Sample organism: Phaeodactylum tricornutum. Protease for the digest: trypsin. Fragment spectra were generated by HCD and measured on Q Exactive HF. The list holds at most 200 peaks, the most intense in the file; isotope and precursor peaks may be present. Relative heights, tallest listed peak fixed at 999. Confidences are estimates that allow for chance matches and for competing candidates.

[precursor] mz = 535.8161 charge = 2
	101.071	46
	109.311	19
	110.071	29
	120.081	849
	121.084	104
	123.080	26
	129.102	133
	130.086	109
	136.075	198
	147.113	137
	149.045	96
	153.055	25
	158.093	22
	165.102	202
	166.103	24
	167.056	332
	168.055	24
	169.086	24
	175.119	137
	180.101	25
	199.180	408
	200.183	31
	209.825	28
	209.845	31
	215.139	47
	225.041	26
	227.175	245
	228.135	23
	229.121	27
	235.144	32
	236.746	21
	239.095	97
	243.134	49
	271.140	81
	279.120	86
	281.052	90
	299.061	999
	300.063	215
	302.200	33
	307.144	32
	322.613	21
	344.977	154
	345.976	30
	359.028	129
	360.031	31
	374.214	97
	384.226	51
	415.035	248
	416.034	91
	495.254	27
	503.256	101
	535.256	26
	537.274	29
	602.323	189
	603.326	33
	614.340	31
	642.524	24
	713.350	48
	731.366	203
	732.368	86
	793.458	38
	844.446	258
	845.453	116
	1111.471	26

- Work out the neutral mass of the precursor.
  The calculation (m/z − 1.00728) × 2 returns 1069.618 Da.

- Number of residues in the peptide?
  The peptide is 10 residues long.

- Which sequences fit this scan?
  LLLEVEAAGR - 99%

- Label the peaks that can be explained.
  175.12 is y1, 374.21 is y4, 503.26 is y5, 602.32 is y6, 731.37 is y7, 844.45 is y8, 227.18 is b2, 158.09 is y1-NH3, 713.35 is y7-H2O, 199.18 is a2, 200.18 is a2 iso1, 603.33 is y6 iso1, 732.37 is y7 iso1, 845.45 is y8 iso1

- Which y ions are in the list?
  y1, y4, y5, y6, y7 and y8.

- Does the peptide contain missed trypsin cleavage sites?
  No missed cleavages.

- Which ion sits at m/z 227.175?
  m/z 227.175 is b2: the first 2 residues (LL), charge 1+.